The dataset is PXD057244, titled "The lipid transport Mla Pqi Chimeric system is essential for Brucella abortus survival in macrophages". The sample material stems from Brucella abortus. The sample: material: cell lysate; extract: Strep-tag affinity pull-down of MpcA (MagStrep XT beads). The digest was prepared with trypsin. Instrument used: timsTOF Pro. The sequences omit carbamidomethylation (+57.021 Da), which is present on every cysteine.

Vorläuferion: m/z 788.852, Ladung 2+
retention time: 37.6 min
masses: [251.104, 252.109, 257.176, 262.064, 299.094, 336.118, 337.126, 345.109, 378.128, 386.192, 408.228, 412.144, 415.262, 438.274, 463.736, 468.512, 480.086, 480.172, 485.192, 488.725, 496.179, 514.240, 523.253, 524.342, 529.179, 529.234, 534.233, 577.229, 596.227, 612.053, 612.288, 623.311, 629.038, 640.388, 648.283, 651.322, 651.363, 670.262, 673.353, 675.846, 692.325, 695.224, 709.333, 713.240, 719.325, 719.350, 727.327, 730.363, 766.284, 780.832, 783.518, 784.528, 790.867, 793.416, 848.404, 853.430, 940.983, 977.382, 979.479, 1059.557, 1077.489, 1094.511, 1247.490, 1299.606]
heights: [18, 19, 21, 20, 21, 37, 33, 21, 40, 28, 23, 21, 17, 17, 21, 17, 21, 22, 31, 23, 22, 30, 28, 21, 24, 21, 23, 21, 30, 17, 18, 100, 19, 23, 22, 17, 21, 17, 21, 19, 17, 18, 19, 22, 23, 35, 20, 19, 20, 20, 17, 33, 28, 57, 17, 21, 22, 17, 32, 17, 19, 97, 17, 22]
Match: DYGFDDAAVTNNFK (99%)
Chemical formula: C70H97N17O25
Calculated mass: 1575.6842 Da
Intensity explained: 30%
Bond coverage: 7 of 13
Identified fragments: 408.228 = y3 | 623.311 = y5 | 793.416 = y7 | 979.479 = y9 | 1094.511 = y10 | 336.118 = b3 | 713.240 = b6 | 1077.489 = y10-NH3 | 612.288 = y11-H2O 2+ | 695.224 = b6-H2O | 251.104 = a2 | 378.128 = int. FDD